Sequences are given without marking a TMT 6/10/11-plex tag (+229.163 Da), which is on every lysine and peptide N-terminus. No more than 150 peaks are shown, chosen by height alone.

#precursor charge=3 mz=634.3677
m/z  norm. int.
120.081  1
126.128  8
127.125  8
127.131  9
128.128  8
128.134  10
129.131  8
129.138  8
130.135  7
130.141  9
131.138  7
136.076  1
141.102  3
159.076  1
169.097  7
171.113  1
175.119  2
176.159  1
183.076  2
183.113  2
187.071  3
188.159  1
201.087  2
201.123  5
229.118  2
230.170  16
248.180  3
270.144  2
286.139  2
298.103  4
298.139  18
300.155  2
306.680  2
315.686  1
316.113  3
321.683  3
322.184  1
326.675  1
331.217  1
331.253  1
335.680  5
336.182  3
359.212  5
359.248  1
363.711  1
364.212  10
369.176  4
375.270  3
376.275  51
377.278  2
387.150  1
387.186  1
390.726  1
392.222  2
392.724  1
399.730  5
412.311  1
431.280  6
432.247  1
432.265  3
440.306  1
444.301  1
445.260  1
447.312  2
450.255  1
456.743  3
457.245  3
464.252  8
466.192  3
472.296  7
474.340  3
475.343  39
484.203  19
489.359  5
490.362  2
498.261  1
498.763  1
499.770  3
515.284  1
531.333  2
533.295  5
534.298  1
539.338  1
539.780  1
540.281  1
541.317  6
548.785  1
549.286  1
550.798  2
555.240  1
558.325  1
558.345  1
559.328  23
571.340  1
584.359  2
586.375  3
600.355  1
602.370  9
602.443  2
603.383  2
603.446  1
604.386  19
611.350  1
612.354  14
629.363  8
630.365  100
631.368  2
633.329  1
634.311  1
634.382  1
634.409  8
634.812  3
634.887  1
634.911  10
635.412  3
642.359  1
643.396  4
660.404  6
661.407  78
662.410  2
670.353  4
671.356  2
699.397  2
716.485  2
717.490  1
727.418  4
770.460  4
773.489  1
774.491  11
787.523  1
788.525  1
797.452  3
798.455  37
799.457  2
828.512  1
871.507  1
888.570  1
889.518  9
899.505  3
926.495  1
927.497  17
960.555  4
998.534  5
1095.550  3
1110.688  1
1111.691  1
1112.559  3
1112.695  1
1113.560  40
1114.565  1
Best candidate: MATHLETTANLLK, 90%
Modifications: only the fixed ones
Molecular formula: C78[13C]8H147N19[15N]2O24S
Precursor error: -2.4 ppm
Cleavages seen: 11 of 12
Organism: Drosophila melanogaster
Observed mass: 1900.081 Da
Annotated peaks: {"376.28": "y1", "489.36": "y2", "602.44": "y3", "716.49": "y4", "787.52": "y5", "888.57": "y6", "432.25": "b2", "533.30": "b3", "670.35": "b4", "335.68": "b4^2+", "392.22": "b5^2+", "456.74": "b6^2+", "359.25": "y1-NH3", "515.28": "b3-H2O", "326.68": "b4-H2O^2+", "498.26": "b7-H2O^2+", "548.79": "b8-H2O^2+", "642.36": "a4", "230.17": "tag ion", "126.13": "reporter", "127.13": "reporter", "127.13": "reporter", "128.13": "reporter", "128.13": "reporter", "129.13": "reporter", "129.14": "reporter", "130.14": "reporter", "130.14": "reporter", "131.14": "reporter", "336.18": "b4^2+ isotope", "377.28": "y1 isotope", "392.72": "b5^2+ isotope", "457.25": "b6^2+ isotope", "490.36": "y2 isotope", "534.30": "b3 isotope", "549.29": "b8-H2O^2+ isotope", "603.45": "y3 isotope", "671.36": "b4 isotope", "717.49": "y4 isotope", "788.53": "y5 isotope"}

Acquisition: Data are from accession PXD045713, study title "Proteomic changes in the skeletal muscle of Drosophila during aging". This sample is of Drosophila melanogaster origin. Sample details: run type: fraction series; strain: w1118; material: thorax (skeletal muscle), male; mixed conditions: age 1 week and 8 weeks; fraction: 2. Protein cleavage by trypsin. The instrument in this experiment was Orbitrap Fusion; ions were fragmented by HCD.